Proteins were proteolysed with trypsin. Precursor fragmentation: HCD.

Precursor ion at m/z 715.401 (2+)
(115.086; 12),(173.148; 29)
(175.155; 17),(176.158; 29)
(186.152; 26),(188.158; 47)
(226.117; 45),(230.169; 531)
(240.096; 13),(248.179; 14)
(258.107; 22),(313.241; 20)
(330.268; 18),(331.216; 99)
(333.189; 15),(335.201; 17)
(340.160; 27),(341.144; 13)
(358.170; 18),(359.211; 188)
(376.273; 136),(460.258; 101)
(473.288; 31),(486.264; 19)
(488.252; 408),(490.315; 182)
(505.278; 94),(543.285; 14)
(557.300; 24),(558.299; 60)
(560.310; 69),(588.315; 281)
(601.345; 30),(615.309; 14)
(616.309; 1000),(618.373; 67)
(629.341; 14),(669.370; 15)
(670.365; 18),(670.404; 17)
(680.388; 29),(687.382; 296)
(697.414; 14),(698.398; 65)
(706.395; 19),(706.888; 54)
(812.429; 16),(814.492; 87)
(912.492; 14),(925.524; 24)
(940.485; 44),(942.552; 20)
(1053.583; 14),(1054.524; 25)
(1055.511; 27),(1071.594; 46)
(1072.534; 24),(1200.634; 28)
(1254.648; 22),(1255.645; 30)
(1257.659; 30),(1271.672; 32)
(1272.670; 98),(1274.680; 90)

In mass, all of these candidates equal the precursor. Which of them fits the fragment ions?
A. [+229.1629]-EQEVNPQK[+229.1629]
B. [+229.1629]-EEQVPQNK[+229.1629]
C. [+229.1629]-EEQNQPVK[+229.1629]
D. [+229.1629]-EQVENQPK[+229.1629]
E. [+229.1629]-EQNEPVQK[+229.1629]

Which one? B, [+229.1629]-EEQVPQNK[+229.1629]. b and y ion matches: 6 for A, 12 for B, 8 for C, 4 for D and 4 for E.

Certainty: 0.99
Peak identities:
- y1, 376.273
- y2, 490.315
- y3, 618.373
- y5, 814.492
- y6, 942.552
- y7, 1071.594
- b1, 359.211
- b2, 488.252
- b3, 616.309
- b5, 812.429
- b6, 940.485
- b7, 1054.524
- y2-NH3, 473.288
- y3-NH3, 601.345
- y4-H2O, 697.414
- y4-NH3, 698.398
- y6-NH3, 925.524
- y7-H2O, 1053.583
- a1, 331.216
- a2, 460.258
- a3, 588.315
- a6, 912.492
- p-H2O^2, 706.395
- p-NH3^2, 706.888
- internal PQ, 226.117
- internal EQ-H2O, 240.096
- internal EQ, 258.107
- internal PQN, 340.160
- cleaved tag, 230.169